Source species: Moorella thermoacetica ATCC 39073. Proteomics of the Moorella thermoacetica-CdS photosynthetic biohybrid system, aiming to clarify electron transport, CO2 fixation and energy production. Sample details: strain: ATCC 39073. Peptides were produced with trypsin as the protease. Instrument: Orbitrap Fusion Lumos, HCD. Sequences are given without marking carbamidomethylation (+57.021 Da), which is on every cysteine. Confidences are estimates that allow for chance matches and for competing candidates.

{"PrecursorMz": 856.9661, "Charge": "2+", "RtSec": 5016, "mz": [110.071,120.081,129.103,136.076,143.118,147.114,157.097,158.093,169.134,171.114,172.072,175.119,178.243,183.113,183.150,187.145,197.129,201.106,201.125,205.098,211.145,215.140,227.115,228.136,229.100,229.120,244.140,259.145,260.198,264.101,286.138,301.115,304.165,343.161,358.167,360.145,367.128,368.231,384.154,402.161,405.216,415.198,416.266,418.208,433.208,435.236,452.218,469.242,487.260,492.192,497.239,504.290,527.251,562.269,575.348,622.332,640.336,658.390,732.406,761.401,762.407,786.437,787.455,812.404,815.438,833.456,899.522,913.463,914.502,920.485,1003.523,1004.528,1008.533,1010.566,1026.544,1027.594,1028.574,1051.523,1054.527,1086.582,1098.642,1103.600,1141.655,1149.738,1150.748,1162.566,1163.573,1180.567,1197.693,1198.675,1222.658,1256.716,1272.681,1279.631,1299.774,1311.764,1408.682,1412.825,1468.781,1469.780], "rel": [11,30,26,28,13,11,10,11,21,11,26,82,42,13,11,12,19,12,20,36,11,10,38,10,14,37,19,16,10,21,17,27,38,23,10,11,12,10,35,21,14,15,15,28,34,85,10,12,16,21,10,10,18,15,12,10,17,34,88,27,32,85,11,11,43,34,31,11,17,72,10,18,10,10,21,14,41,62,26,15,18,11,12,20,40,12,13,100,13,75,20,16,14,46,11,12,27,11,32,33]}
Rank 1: NGETIGIELPNSVELK - 90%
Molecular formula: C74H125N19O27
Monoisotopic mass: 1711.8992 Da
Intensity explained: 19%
Backbone bonds with an ion: 11 of 15
Source protein: Elongation factor P (efp, Q2RI92)
Termini: one end was not made by the enzyme
Fragment annotation: 129.103 (y1-H2O) | 147.114 (y1) | 172.072 (b2) | 260.198 (y2) | 301.115 (b3) | 384.154 (b4-H2O) | 402.161 (b4) | 497.239 (b5-H2O) | 575.348 (y5) | 786.437 (y7) | 899.522 (y8) | 1010.566 (y9-H2O) | 1028.574 (y9) | 1141.655 (y10) | 1198.675 (y11) | 1311.764 (y12) | 1412.825 (y13)